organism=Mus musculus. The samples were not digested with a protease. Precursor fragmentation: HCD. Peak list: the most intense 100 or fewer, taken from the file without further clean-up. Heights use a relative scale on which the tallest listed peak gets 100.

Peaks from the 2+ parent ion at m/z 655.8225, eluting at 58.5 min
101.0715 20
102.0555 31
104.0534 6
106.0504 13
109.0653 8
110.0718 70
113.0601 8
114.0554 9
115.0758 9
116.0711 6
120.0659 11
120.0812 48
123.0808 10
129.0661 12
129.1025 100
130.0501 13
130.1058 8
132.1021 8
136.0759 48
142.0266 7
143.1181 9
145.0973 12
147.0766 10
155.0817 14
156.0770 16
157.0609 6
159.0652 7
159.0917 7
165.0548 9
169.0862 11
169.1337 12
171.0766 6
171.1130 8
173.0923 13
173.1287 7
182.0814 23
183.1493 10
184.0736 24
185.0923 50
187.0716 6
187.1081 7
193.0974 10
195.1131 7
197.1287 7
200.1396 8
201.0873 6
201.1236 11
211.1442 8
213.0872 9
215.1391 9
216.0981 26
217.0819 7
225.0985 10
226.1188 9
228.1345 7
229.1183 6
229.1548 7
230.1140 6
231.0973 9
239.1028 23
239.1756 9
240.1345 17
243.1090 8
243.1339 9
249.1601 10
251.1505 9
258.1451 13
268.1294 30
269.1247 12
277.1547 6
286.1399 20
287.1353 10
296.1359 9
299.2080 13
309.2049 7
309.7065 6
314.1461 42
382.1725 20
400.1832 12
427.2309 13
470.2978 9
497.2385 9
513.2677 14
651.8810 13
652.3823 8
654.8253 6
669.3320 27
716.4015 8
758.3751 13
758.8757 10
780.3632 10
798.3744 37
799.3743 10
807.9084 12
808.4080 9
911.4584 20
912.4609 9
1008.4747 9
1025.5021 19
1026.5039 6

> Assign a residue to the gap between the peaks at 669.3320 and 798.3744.
The match is glutamate (E): gap 129.0424, residue mass 129.0426.

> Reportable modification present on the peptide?
Yes. On the peptide: acetylation on the N-terminus.

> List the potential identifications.
[+42.0106]-AATNLENQLHSA
Posterior probability: 99%

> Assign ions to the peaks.
101.07 (immonium Q); 102.06 (immonium E); 110.07 (immonium H); 114.06 (b1); 185.09 (b2); 258.15 (a3); 268.13 (b3-H2O); 269.12 (int(ATN-H2O)); 286.14 (b3); 287.14 (int(ATN)); 296.14 (y3-H2O); 314.15 (y3); 382.17 (b4-H2O); 400.18 (b4); 427.23 (y4); 513.27 (b5); 669.33 (y6); 780.36 (y7-H2O); 798.37 (y7); 799.37 (y7 M+1); 911.46 (y8); 912.46 (y8 M+1); 1008.47 (y9-NH3); 1025.50 (y9); 1026.50 (y9 M+1)

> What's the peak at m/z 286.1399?
For m/z 286.1399, the assignment is b3: the first 3 residues (AAT), charge 1+.